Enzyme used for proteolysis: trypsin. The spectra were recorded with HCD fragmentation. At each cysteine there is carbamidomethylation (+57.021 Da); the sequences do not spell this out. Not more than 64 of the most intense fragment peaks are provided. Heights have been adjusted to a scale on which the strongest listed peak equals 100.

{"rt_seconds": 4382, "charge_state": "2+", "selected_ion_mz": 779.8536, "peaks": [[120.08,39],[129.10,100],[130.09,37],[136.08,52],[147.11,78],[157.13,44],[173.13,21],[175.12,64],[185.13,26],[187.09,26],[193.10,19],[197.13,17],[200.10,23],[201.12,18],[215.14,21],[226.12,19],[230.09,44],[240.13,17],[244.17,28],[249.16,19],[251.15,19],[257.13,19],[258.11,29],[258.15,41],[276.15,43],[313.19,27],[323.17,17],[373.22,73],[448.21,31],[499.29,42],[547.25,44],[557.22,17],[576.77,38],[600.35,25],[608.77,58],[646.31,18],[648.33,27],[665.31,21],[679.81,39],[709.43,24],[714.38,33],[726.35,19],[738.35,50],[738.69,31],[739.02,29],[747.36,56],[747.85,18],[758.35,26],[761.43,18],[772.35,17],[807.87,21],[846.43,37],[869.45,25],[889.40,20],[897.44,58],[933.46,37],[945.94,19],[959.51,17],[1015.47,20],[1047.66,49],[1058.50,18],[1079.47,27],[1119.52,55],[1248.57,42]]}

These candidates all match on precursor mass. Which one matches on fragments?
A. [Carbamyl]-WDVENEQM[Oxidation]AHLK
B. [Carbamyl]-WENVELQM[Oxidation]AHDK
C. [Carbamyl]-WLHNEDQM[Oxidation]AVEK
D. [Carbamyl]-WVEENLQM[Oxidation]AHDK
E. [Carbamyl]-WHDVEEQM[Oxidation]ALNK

C fits best.

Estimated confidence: 90%
Peak assignments: 147.11 y1+, 276.15 y2+, 1079.47 y9+, 608.77 y10++, 665.31 y11++, 230.09 b1+, 557.22 b8++, 129.10 y1-H2O+, 130.09 y1-NH3+, 258.15 y2-H2O+, 1015.47 y9-CH4SO+, 576.77 y10-CH4SO++, 747.85 p-CH4SO++